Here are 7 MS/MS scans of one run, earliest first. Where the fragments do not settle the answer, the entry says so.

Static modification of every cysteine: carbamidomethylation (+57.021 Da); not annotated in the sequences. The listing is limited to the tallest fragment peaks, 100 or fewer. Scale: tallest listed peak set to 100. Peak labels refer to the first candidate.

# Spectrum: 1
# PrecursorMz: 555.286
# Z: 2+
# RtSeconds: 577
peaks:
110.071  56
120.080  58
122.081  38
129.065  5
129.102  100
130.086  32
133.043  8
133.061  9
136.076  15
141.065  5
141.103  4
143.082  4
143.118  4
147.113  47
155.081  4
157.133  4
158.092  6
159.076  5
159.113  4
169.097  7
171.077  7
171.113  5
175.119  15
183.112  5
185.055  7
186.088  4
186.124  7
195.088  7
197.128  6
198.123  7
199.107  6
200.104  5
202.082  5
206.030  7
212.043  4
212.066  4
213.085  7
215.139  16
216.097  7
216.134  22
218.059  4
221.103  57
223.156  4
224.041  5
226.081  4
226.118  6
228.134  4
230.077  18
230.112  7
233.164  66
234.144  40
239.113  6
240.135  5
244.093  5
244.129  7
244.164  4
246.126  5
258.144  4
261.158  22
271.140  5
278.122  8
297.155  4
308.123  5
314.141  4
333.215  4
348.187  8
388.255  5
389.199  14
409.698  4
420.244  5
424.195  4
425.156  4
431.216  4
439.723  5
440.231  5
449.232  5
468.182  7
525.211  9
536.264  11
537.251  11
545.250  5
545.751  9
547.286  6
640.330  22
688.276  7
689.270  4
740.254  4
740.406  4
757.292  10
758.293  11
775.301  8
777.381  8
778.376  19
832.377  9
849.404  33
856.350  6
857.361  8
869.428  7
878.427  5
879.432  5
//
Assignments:
133.061 y1 +N
348.187 y3 +SK
449.232 y4 +T
536.264 y5 +S
778.376 y7 +NQ
261.158 b2 +FI
849.404 b8
244.129 y2-NH3
431.216 y4-H2O
832.377 b8-NH3
233.164 a2
120.080 Imm-F
Hits:
1. FIANQSTSKN	moderate
Observed mass: 1108.557 Da

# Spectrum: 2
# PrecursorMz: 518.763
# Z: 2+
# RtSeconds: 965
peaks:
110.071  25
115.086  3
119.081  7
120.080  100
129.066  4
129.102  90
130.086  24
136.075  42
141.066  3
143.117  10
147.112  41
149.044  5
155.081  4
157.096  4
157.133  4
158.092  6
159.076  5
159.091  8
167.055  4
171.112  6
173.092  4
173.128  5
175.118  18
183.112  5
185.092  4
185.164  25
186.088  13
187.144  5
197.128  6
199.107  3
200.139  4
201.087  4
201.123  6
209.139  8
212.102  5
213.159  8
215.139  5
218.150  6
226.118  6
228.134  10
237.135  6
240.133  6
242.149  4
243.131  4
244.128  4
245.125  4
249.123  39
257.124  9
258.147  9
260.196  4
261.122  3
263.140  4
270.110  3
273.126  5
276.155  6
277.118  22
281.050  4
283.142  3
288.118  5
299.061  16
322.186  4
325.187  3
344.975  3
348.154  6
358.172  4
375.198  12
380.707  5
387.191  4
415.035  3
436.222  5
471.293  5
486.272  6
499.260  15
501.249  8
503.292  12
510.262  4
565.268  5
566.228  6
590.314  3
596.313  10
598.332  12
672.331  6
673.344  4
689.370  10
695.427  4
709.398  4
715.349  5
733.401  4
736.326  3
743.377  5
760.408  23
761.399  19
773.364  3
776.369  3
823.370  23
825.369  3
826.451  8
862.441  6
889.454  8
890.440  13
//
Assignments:
147.112 y1 +K
375.198 y3 +NN
503.292 y4 +K
689.370 y5 +W
760.408 y6 +A
380.707 y6++
889.454 y7 +E
277.118 b2 +FE
348.154 b3 +A
776.369 b6 +WKN
129.102 y1-H2O
130.086 y1-NH3
244.128 y2-NH3
358.172 y3-NH3
743.377 y6-NH3
436.222 y7-H2O++
249.123 a2
120.080 Imm-F
159.091 Imm-W
Hits:
1. FEAWKNNK	very high
Molecular formula: C48H69N13O13
Calculated mass: 1035.5138 Da
Observed mass: 1035.511 Da
Residues the ladder does not order: none

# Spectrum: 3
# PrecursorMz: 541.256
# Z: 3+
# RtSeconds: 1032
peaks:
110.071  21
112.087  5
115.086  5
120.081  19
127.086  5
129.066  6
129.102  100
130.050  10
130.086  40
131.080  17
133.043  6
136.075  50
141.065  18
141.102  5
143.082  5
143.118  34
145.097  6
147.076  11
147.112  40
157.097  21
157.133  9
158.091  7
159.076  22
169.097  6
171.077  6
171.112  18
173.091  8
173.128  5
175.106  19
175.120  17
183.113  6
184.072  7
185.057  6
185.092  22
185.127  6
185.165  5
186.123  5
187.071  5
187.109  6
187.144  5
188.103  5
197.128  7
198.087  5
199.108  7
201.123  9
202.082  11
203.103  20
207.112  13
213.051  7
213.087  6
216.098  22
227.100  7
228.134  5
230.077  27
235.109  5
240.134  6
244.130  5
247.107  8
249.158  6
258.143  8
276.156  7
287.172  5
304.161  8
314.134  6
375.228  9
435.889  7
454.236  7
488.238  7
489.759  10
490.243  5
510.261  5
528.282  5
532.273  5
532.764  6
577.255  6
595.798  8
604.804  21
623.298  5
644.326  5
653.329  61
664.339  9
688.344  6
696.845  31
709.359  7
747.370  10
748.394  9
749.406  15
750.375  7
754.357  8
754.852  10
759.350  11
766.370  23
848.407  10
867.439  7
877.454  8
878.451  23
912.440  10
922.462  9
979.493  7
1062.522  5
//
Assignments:
175.120 y1 +R
664.339 y6
454.236 y8++ +SR
489.759 y9++ +A
604.804 y11++ +ET
653.329 y12++ +P
435.889 y12+++
696.845 y13++ +S
754.357 y14++ +D
230.077 b2 +ND
158.091 y1-NH3
1062.522 y10-NH3
595.798 y11-H2O++
644.326 y12-H2O++
213.051 b2-NH3
202.082 a2
314.134 internal SPE
112.087 Imm-R-NH3
120.081 Imm-F
Hits:
1. NDSPETASRPFSASR	very high
Molecular formula: C66H104N22O26
Calculated mass: 1620.7492 Da
Observed mass: 1620.746 Da
Residues the ladder does not order: E5-T6, S8-R9, P10-S14

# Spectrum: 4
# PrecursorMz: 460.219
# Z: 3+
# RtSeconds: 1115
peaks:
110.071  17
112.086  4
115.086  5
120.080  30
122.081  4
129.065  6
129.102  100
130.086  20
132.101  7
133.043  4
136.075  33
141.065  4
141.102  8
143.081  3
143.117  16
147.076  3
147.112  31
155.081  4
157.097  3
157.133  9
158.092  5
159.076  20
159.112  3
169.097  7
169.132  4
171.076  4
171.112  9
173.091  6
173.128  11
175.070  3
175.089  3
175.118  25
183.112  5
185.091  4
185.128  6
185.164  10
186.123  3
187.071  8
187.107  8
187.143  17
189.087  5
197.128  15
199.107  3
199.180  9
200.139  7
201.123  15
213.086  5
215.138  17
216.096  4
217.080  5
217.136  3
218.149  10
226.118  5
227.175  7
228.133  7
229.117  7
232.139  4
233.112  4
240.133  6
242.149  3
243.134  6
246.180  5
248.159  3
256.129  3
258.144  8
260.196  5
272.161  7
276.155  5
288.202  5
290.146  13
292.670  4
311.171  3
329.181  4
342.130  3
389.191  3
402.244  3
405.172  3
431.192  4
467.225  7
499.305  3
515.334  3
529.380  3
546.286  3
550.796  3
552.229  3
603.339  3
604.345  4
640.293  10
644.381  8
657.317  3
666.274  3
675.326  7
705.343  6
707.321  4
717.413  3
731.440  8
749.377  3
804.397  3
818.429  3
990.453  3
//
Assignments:
175.118 y1 +R
290.146 y2 +D
405.172 y3 +D
640.293 y10++
158.092 y1-NH3
112.086 Imm-R-NH3
120.080 Imm-F
133.043 Imm-C(cam)
Hits:
1. VCRPVTNFDDR	moderate
Observed mass: 1377.635 Da

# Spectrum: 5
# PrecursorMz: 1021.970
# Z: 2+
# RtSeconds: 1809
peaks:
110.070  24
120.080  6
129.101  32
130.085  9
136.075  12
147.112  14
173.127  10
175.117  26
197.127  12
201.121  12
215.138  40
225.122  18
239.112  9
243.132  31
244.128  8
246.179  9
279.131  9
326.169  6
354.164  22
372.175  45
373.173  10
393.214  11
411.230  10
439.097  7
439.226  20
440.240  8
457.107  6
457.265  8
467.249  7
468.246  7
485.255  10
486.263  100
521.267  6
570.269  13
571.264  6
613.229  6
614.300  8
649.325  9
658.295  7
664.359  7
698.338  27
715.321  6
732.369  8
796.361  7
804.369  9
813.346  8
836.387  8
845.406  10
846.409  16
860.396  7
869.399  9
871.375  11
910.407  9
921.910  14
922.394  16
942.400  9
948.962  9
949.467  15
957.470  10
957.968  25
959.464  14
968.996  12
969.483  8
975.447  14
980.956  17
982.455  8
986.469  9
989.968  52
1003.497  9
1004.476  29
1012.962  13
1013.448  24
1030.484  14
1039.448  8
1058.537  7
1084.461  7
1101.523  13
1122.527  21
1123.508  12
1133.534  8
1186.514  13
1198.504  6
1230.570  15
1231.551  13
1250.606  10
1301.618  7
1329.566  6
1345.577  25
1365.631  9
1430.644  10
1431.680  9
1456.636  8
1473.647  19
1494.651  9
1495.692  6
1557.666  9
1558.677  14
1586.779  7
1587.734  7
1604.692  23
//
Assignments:
175.117 y1 +R
486.263 y4 +PVD
698.338 y6 +PD
845.406 y7 +F
959.464 y8 +N
1030.484 y9 +A
1101.523 y10 +A
1230.570 y11 +E
1473.647 y13 +QD
1604.692 y14 +M
871.375 y15++ +H
921.910 y16++ +T
201.121 b2 +TV
439.226 b4 +TH
570.269 b5 +M
813.346 b7 +QD
942.400 b8 +E
1084.461 b10 +AA
1198.504 b11 +N
1345.577 b12 +F
1557.666 b14 +PD
468.246 y4-H2O
1456.636 y13-NH3
173.127 a2
411.230 a4
1012.962 parent-H2O++
1013.448 parent-NH3++
110.070 Imm-H
120.080 Imm-F
1558.677 b14 13C
Hits:
1. TVTHMQDEAANFPDPVDR	very high
Molecular formula: C86H131N25O31S
Calculated mass: 2041.9164 Da
Observed mass: 2041.925 Da
Residues the ladder does not order: T1-V2, Q6-D7, P13-D14, P15-D17

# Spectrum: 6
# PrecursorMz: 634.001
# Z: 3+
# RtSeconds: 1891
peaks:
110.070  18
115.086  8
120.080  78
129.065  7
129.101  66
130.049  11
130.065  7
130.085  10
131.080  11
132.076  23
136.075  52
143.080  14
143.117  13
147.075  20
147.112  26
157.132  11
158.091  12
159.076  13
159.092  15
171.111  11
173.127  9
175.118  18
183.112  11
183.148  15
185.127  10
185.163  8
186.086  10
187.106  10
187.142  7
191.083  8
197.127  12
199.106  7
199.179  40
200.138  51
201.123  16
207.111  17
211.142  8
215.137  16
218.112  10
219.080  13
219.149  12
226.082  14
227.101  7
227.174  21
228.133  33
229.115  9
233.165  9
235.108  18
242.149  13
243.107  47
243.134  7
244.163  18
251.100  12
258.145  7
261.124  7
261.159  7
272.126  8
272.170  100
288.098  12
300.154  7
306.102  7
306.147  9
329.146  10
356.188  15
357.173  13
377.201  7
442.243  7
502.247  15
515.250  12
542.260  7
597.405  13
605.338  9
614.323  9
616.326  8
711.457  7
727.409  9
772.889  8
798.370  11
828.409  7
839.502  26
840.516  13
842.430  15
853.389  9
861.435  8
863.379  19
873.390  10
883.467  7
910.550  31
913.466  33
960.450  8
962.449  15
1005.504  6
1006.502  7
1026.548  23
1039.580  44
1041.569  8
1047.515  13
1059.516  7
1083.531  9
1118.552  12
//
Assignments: no ion series assigned
Hits: no confident match
Observed mass: 1898.981 Da

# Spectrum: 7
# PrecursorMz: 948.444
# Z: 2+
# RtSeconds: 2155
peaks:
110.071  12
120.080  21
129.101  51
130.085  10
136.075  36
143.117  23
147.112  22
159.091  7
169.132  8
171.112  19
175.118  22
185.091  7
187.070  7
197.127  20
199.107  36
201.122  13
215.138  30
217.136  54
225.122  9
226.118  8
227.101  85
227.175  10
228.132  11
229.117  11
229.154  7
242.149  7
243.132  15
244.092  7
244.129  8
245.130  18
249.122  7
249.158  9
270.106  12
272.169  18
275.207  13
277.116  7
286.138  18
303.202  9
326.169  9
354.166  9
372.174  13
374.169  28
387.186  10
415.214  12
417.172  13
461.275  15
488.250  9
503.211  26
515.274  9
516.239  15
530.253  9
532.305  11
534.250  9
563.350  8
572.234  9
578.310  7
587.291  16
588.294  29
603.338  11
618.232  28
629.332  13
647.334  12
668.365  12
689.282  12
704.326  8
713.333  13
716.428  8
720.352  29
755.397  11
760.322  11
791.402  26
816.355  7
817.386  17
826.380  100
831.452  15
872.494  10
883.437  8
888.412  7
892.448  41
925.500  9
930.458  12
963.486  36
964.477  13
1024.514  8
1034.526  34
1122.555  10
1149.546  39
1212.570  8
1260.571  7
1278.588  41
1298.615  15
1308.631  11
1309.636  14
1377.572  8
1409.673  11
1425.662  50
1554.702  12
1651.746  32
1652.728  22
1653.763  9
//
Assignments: no ion series assigned
Hits: no confident match
Observed mass: 1894.873 Da

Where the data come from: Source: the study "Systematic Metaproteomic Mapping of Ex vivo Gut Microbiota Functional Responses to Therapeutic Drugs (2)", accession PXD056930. The study tests how 312 therapeutic compounds affect the metaproteomes of six ex vivo cultured human gut microbiota, looking at functional redundancy and antimicrobial resistance proteins. This deposit holds two label-free runs from the drug-screen plates. Ex vivo fecal microbiota cultured with drugs; proteins trypsin-digested; label-free nanoLC-MS/MS on C18 tip column, 1 h gradient, Orbitrap Exploris 480, DDA top-15 HCD. Recorded for this sample: organism: human gut metagenome; material: feces (ex vivo cultured gut microbiota). Enzyme used for proteolysis: trypsin. Instrument: Orbitrap Exploris 480, HCD.